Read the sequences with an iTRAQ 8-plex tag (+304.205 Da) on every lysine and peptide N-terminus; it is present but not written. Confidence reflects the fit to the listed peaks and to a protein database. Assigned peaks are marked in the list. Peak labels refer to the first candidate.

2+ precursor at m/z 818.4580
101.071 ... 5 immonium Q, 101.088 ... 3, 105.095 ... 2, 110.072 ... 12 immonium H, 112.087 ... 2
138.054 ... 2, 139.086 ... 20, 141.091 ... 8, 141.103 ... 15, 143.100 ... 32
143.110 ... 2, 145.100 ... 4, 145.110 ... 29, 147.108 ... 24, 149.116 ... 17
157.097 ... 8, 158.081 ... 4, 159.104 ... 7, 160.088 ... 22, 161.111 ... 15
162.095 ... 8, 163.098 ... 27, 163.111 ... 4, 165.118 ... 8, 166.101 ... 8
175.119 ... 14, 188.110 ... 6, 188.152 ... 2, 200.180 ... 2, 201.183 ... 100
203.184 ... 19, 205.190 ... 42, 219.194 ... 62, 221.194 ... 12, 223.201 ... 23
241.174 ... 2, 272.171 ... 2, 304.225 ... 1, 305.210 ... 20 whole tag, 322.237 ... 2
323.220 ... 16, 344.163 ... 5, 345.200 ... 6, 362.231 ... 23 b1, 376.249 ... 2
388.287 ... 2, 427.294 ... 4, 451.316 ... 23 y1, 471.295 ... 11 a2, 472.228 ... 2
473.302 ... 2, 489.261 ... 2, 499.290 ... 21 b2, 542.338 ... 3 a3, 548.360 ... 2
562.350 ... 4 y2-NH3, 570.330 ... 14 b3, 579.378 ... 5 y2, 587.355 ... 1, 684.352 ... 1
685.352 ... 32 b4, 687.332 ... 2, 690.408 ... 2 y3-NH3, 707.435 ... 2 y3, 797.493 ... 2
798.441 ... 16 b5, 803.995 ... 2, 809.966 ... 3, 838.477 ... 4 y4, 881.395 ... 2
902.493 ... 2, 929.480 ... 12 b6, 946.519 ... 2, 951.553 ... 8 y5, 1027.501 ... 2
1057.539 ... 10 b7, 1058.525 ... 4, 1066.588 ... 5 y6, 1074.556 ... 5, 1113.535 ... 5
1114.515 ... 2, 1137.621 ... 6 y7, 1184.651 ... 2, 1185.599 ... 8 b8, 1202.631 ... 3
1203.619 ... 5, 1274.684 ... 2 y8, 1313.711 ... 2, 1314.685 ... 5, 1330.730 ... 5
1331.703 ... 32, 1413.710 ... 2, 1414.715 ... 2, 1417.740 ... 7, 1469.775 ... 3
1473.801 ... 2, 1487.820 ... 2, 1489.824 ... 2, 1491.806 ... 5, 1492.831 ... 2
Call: GHADLMQQK 0.99
Modifications: only the fixed ones; Share of listed intensity explained: 26%; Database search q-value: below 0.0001; Neutral mass: 1634.901 Da; Residues whose order the peaks leave open: none

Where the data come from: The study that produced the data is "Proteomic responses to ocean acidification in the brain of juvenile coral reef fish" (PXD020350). This sample is of Acanthochromis polyacanthus origin. Digested with trypsin. The experiment used Q Exactive HF as its mass spectrometer.